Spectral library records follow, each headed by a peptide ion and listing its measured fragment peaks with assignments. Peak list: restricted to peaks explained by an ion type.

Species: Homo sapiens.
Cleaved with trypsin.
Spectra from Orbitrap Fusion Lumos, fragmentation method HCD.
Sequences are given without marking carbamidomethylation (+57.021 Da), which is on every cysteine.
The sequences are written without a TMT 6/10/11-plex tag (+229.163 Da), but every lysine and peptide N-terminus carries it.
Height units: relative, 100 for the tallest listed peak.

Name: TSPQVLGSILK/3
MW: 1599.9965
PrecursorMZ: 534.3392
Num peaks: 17
230.170 30 tag ion
376.277 77 y1
418.251 27 b2
471.314 28 y7-NH3++
489.361 100 y2
602.444 12 y3
615.366 7 a4
643.362 99 b4
689.477 15 y4
714.435 17 a5
728.487 10 y5-H2O
742.430 70 b5
746.497 53 y5
855.515 9 b6
859.581 11 y6
981.557 24 b8-H2O
999.568 10 b8
Match confidence: 99%

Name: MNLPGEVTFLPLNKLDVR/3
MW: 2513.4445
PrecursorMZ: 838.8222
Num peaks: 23
120.080 26 immonium F
175.118 19 y1
230.170 41 tag ion
274.187 100 y2
284.124 15 internal PGE
333.215 7 a1
361.211 14 b1
430.280 6 y5++
475.254 37 b2
560.343 22 a3
588.337 53 b3
592.371 12 y8++
592.873 15 y8++ iso1
742.413 8 b5
871.455 30 b6
910.558 17 internal PLNKLD
911.556 17 internal PLNKLD iso1
970.526 12 b7
971.531 12 b7 iso1
1053.553 5 b8-H2O
1071.567 11 b8
1183.734 43 y8
1184.737 46 y8 iso1
Match confidence: 99%

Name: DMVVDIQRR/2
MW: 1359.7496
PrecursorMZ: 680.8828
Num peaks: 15
175.119 100 y1
230.170 66 tag ion
345.198 27 b1
476.238 21 b2
508.787 24 y8++
555.334 12 y4-NH3
572.362 24 y4
575.306 24 b3
593.824 16 b8++
671.876 36 prec-H2O++
672.368 71 prec-NH3++
674.373 16 b4
789.399 88 b5
902.482 16 b6
999.551 36 y8-NH3
Match confidence: 99%

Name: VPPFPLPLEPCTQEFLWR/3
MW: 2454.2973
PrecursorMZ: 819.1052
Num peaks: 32
120.081 9 immonium F
175.119 13 y1
183.149 50 internal PL-CO
211.144 32 internal PL
230.170 18 tag ion
258.091 8 internal PC
301.244 9 a1
329.239 51 b1
340.187 29 internal PLE
342.182 19 internal PPF
361.199 8 y2
426.293 9 b2
439.235 12 internal PPFP
474.281 6 y3
552.319 26 internal PPFPL
618.796 7 y9++
619.300 7 y9++ iso1
621.352 10 y4
642.419 15 a4
670.414 100 b4
750.392 8 y5
852.554 15 a6
878.454 9 y6
880.550 32 b6
979.501 16 y7
1139.529 10 y8
1140.530 10 y8 iso1
1236.582 71 y9
1365.622 7 y10
1366.625 8 y10 iso1
1575.763 10 y12
1576.763 14 y12 iso1
Match confidence: 99%

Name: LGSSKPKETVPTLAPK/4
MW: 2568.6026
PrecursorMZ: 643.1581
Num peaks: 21
230.170 22 tag ion
237.168 18 y2++
376.276 23 y1
466.303 6 b5++
473.329 100 y2
505.656 12 b8+++
539.338 35 b9+++
544.365 22 y3
572.361 41 b10+++
604.714 5 b11+++
638.395 26 b12+++
638.908 8 prec-NH3++++
657.448 10 y4
676.090 14 b13+++
699.769 12 b14+++
757.976 8 b8++
799.498 6 b9-H2O++
808.503 15 b9++
855.550 27 y6
858.036 23 b10++
957.084 8 b12++
Match confidence: 99%